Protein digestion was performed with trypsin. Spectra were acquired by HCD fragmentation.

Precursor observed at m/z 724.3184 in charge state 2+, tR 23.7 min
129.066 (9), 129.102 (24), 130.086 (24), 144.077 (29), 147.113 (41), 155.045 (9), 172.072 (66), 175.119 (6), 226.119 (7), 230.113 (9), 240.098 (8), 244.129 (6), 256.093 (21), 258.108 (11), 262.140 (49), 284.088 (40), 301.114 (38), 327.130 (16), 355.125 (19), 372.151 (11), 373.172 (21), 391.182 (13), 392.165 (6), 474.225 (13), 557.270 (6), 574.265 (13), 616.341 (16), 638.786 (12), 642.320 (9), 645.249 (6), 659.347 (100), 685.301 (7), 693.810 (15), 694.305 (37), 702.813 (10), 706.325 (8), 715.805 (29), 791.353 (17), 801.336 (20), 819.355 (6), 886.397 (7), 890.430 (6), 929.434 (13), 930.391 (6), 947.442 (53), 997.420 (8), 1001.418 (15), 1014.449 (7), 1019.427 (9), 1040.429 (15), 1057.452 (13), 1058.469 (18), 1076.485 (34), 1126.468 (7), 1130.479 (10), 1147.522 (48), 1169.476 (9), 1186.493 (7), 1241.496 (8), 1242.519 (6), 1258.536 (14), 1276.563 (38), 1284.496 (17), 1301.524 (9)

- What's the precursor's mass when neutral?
  1446.622 Da, where the mass equals 2 times (m/z − 1.00728).

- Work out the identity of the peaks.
  129.102: y(1)-H2O; 130.086: y(1)-NH3; 144.077: a(1); 147.113: y(1); 172.072: b(1); 240.098: int(AEG-H2O); 244.129: y(2)-H2O; 258.108: int(AEG); 262.140: y(2); 284.088: b(2)-NH3; 301.114: b(2); 355.125: b(3)-NH3; 372.151: b(3); 373.172: y(3)-H2O; 391.182: y(3); 474.225: y(8)++; 574.265: y(10)++; 638.786: y(11)++; 715.805: parent-NH3++; 791.353: y(6); 890.430: y(7); 929.434: y(8)-H2O; 947.442: y(8); 1040.429: b(9)-NH3; 1057.452: b(9); 1058.469: y(9)-H2O; 1076.485: y(9); 1147.522: y(10); 1169.476: b(10)-NH3; 1186.493: b(10); 1276.563: y(11); 1284.496: b(11)-NH3; 1301.524: b(11)

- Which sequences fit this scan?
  {"[Carbamyl]-QEAEGVREDEDK": 0.99}

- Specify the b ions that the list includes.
  b1, b2, b3, b9, b10 and b11.

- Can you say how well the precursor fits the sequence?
  m/z (calc) = 724.3184; error = 0.0 ppm.